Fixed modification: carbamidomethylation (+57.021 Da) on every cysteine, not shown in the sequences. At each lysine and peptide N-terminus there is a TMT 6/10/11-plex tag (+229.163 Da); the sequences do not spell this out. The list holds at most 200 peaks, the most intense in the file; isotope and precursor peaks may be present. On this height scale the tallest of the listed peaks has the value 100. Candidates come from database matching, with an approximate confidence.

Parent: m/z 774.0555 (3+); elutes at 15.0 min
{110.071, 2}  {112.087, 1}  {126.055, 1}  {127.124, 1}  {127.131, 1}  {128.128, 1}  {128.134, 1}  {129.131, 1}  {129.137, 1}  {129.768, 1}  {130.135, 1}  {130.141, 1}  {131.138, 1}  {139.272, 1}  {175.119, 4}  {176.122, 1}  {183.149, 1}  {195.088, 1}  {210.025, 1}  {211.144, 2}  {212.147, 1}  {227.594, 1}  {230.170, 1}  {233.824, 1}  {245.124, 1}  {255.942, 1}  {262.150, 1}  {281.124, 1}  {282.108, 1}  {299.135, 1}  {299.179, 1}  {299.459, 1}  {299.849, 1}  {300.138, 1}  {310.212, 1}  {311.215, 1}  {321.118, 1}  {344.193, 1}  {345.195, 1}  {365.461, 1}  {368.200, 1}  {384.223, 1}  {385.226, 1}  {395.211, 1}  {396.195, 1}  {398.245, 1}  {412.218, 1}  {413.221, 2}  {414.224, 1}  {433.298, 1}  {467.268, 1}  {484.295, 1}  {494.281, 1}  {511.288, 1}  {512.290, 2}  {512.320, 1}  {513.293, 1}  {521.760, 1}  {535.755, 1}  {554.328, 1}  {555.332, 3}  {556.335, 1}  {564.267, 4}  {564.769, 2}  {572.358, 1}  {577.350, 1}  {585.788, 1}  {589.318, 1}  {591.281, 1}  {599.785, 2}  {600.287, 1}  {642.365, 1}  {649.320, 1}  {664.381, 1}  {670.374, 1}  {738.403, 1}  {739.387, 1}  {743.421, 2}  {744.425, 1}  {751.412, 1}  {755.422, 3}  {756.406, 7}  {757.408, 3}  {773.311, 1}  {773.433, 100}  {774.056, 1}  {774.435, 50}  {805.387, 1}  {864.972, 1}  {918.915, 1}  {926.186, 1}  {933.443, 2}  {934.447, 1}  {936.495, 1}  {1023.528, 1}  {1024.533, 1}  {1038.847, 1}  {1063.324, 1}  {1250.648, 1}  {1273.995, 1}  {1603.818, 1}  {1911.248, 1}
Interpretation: QSSGSEQHGAVSGQSSGSGK
Est. probability: 0.99
Calculated monoisotopic mass: 2319.1457 Da | Backbone bonds with an ion: 12 of 19 | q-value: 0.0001 | From protein: Filaggrin-2 (Flg2, Q2VIS4) | Neutral mass: 2319.145 Da
Annotation: H immonium at 110.071, tag reporter at 127.124, tag reporter at 127.131, tag reporter at 128.128, tag reporter at 128.134, tag reporter at 129.131, tag reporter at 129.137, tag reporter at 130.135, tag reporter at 130.141, tag reporter at 131.138, tag ion at 230.170, y2 at 433.298, b8(2+) at 535.755, b9(2+) at 564.267, b9(2+) 13C at 564.769, y4 at 577.350, b4 at 589.318, b10(2+) at 599.785, b10(2+) 13C at 600.287, b11(2+) at 649.320, y5 at 664.381, y6 at 751.412, precursor(3+) at 774.056, b6 at 805.387, b7 at 933.443, b7 13C at 934.447, y8 at 936.495, y9 at 1023.528, y9 13C at 1024.533, y12 at 1250.648

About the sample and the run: Species sampled: Mus musculus. Proteins were proteolysed with trypsin. Instrument = Orbitrap Exploris 240; fragmentation = HCD.